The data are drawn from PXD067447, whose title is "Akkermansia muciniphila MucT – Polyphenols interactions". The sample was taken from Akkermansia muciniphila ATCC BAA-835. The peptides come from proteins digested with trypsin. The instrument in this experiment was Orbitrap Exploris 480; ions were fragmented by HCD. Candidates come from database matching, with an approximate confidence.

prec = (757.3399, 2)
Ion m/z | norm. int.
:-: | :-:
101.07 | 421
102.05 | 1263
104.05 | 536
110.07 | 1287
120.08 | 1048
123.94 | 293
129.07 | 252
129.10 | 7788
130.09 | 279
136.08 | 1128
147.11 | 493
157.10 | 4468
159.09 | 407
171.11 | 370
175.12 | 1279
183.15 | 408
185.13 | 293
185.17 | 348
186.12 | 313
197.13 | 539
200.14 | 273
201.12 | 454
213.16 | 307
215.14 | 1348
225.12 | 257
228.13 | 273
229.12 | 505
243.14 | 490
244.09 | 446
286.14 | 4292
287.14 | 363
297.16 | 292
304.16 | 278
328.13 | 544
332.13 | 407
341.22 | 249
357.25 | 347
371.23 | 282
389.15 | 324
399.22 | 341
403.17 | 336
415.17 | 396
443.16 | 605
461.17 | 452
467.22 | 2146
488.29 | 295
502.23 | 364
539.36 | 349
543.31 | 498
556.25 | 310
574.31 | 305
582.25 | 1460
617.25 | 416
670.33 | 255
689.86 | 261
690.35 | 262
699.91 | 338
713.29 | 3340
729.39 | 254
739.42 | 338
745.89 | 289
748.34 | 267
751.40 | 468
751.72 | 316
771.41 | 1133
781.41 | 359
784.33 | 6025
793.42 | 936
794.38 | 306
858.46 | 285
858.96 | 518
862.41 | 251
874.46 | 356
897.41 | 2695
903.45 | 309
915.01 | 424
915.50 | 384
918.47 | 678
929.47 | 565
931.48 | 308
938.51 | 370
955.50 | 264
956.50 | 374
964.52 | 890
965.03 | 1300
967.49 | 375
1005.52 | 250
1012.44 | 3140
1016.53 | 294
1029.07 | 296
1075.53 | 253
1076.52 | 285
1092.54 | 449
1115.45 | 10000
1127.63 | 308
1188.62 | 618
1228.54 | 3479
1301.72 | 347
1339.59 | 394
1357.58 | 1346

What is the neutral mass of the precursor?
1512.665 Da, which is the difference m/z − 1.00728 multiplied by 2.

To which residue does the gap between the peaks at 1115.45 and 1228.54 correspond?
The spacing comes out at 113.09. That corresponds to leucine or isoleucine (L/I), residue mass 113.08.

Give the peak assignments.
* 102.05 = imm(E)
* 104.05 = imm(M)
* 129.10 = a2
* 136.08 = imm(Y)
* 157.10 = b2
* 175.12 = y1
* 185.13 = internal-LA
* 201.12 = internal-VE-CO
* 215.14 = internal-EI-CO
* 225.12 = internal-EI-H2O
* 229.12 = internal-VE
* 243.14 = internal-EI
* 286.14 = b3
* 304.16 = y2
* 332.13 = internal-ICD
* 371.23 = a4
* 399.22 = b4
* 403.17 = internal-CDLA
* 461.17 = internal-EICD
* 467.22 = y3
* 502.23 = b5
* 582.25 = y4
* 617.25 = b6
* 713.29 = y5
* 784.33 = y6
* 897.41 = y7
* 1012.44 = y8
* 1115.45 = y9
* 1228.54 = y10
* 1357.58 = y11

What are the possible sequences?
GVEICDLAMDYER
Estimated probability: 99%